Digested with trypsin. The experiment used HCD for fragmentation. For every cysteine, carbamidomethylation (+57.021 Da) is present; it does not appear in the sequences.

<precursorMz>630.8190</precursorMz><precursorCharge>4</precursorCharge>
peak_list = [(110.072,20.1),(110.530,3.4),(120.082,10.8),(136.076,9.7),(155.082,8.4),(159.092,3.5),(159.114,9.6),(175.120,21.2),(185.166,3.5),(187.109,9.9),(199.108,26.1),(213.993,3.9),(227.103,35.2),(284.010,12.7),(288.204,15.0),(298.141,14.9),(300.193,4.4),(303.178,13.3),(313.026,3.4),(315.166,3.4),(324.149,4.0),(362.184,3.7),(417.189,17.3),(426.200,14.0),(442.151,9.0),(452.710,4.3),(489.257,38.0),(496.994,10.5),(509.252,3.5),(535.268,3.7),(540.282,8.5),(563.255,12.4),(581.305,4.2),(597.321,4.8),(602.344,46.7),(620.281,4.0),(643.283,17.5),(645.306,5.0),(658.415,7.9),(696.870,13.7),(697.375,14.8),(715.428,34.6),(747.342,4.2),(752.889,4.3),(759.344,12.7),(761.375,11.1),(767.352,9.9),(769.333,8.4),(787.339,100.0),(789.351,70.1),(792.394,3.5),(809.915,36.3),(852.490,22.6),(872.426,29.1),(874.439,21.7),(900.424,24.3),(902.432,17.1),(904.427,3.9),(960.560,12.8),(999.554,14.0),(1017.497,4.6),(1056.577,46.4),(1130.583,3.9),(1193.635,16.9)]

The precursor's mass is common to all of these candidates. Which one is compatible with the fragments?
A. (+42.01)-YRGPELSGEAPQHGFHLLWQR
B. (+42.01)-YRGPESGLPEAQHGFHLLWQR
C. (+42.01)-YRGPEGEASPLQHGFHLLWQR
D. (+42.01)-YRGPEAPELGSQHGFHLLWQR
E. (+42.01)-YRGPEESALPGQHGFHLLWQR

B

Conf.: very strong, 99%
Peaks accounted for: 110.072 = imm(H), 120.082 = imm(F), 136.076 = imm(Y), 155.082 = GP internal, 159.092 = imm(W), 175.120 = y1, 199.108 = PE-28 internal, 227.103 = PE internal, 298.141 = PEA internal, 303.178 = y2, 362.184 = b2, 426.200 = PEAQ internal, 489.257 = y3, 540.282 = y13^3, 563.255 = PEAQH internal, 597.321 = y9^2, 602.344 = y4, 620.281 = PEAQHG internal, 645.306 = b5, 696.870 = y11^2, 697.375 = y11^2 M+1, 715.428 = y5, 752.889 = y12-17^2, 789.351 = b7, 809.915 = y13^2, 852.490 = y6, 874.439 = a8, 902.432 = b8, 999.554 = y7, 1056.577 = y8, 1193.635 = y9